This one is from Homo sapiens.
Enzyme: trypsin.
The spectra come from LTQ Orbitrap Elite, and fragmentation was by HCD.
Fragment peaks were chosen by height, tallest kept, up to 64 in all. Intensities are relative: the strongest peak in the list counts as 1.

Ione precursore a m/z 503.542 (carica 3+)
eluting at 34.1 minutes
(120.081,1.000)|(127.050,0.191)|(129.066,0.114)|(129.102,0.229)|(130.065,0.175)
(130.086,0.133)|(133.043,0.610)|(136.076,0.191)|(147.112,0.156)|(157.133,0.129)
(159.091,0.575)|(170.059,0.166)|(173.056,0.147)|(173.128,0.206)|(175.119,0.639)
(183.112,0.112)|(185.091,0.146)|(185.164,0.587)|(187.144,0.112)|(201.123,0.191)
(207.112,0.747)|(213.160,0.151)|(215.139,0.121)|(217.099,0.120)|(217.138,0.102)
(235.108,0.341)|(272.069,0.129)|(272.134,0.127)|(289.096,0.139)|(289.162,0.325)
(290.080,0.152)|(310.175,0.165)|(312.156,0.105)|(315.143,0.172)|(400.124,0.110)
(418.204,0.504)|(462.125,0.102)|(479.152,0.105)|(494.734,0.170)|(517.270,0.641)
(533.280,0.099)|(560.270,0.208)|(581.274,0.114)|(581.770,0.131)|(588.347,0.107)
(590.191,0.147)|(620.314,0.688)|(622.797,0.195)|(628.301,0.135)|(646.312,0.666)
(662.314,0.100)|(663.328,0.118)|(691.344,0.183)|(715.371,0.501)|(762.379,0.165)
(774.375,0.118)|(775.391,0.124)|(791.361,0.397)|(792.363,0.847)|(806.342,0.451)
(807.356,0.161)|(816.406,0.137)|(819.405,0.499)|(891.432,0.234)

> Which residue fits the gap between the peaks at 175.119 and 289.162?
Gap 114.043: asparagine (N), residue mass 114.043.

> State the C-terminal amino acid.
That is arginine (R).

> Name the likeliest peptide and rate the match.
GDEC(cam)QLC(cam)EVENR
P(correct): 0.99

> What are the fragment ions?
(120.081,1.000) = ?|(127.050,0.191) = ?|(129.066,0.114) = ?|(129.102,0.229) = ?|(130.065,0.175) = ?
(130.086,0.133) = ?|(133.043,0.610) = immonium C(cam)|(136.076,0.191) = ?|(147.112,0.156) = ?|(157.133,0.129) = ?
(159.091,0.575) = ?|(170.059,0.166) = ?|(173.056,0.147) = b2|(173.128,0.206) = ?|(175.119,0.639) = y1
(183.112,0.112) = ?|(185.091,0.146) = ?|(185.164,0.587) = ?|(187.144,0.112) = ?|(201.123,0.191) = ?
(207.112,0.747) = ?|(213.160,0.151) = ?|(215.139,0.121) = ?|(217.099,0.120) = ?|(217.138,0.102) = ?
(235.108,0.341) = ?|(272.069,0.129) = ?|(272.134,0.127) = y2-NH3|(289.096,0.139) = ?|(289.162,0.325) = y2
(290.080,0.152) = ?|(310.175,0.165) = ?|(312.156,0.105) = ?|(315.143,0.172) = y5-NH3²⁺|(400.124,0.110) = ?
(418.204,0.504) = y3|(462.125,0.102) = b4|(479.152,0.105) = ?|(494.734,0.170) = ?|(517.270,0.641) = y4
(533.280,0.099) = ?|(560.270,0.208) = ?|(581.274,0.114) = ?|(581.770,0.131) = ?|(588.347,0.107) = ?
(590.191,0.147) = b5|(620.314,0.688) = ?|(622.797,0.195) = ?|(628.301,0.135) = y5-H2O|(646.312,0.666) = y5
(662.314,0.100) = ?|(663.328,0.118) = ?|(691.344,0.183) = ?|(715.371,0.501) = ?|(762.379,0.165) = ?
(774.375,0.118) = ?|(775.391,0.124) = ?|(791.361,0.397) = ?|(792.363,0.847) = ?|(806.342,0.451) = y6
(807.356,0.161) = ?|(816.406,0.137) = ?|(819.405,0.499) = ?|(891.432,0.234) = ?

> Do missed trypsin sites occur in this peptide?
Zero.

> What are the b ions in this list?
b2, b4 and b5.